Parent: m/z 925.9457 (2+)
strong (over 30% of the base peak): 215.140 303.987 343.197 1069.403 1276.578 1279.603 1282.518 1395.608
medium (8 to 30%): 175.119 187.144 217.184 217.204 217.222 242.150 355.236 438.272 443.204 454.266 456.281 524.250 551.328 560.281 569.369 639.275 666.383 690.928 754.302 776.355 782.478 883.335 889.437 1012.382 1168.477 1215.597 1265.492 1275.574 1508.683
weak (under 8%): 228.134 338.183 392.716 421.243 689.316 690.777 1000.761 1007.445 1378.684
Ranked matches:
1. TLQLLNVGEEDDGEYR 99%
Mods: none
Chemical formula: C78H123N21O31
Share of listed intensity explained: 65%
Backbone bonds with an ion: 13 of 15
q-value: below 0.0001
Protein's organism: Bos taurus
Observed mass: 1849.877 Da
Peak annotations: 175.119 -> y1, 187.144 -> a2, 215.140 -> b2, 228.134 -> int(LN), 242.150 -> int(LQ), 338.183 -> y2, 343.197 -> b3, 355.236 -> int(LQL), 438.272 -> b4-H2O, 456.281 -> b4, 524.250 -> y4, 569.369 -> b5, 639.275 -> y5, 666.383 -> b6-NH3, 754.302 -> y6, 782.478 -> b7, 883.335 -> y7, 1012.382 -> y8, 1069.403 -> y9, 1168.477 -> y10, 1265.492 -> y11-NH3, 1282.518 -> y11, 1395.608 -> y12, 1508.683 -> y13

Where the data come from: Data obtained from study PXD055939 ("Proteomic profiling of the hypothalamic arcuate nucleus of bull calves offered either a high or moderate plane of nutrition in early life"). The sample under study is from Bos taurus. The sample: material: hypothalamic arcuate nucleus. The peptides come from proteins digested with trypsin. Spectra were recorded on Q Exactive HF using HCD fragmentation.